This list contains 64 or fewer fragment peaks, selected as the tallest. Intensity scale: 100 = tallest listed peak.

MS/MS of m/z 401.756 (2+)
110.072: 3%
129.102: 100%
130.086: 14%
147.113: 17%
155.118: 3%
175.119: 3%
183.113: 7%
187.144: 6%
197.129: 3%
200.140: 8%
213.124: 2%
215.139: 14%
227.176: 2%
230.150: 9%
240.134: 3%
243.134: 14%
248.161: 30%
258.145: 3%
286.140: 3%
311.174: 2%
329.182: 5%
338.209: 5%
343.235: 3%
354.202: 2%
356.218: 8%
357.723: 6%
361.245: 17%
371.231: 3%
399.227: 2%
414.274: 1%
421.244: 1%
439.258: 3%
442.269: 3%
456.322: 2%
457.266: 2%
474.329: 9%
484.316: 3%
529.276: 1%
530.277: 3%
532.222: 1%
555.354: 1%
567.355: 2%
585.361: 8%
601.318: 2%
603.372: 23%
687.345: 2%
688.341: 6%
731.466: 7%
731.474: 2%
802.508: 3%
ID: AKEILTK 0.98
Mods: none
Monoisotopic mass: 801.4960 Da
Matched intensity: 90%
Bonds covered: 6 of 6
Measured neutral mass: 801.497 Da
Residues the ladder does not order: none
Identified fragments: 129.102 y1-H2O | 248.161 y2 | 603.372 y5 | 147.113 y1 | 361.245 y3 | 215.139 internal LT | 243.134 internal EI | 130.086 y1-NH3 | 474.329 y4 | 230.150 y2-H2O | 585.361 y5-H2O | 356.218 internal EIL | 200.140 b2 | 183.113 b2-NH3 | 731.466 y6 | 357.723 y6-NH3 2+ | 187.144 internal LT-CO | 329.182 b3 | 338.209 internal EIL-H2O | 343.235 y3-H2O | 371.231 internal KEI | 484.316 internal KEIL | 258.145 internal KE | 240.134 internal KE-H2O | 197.129 internal LT-H2O | 442.269 b4 | 802.508 precursor | 213.124 b4-NH3 2+ | 311.174 b3-H2O | 227.176 internal IL | 457.266 internal EILT | 456.322 y4-H2O | 555.354 b5 | 414.274 a4

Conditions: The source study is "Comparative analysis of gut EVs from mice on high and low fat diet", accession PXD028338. Origin (species): Mus musculus. Sample details: material: small intestine-derived extracellular vesicles; treatment: high-fat diet; extract: ultracentrifugation and sucrose cushion EV pellet. Enzyme: trypsin. Source instrument: Q Exactive HF.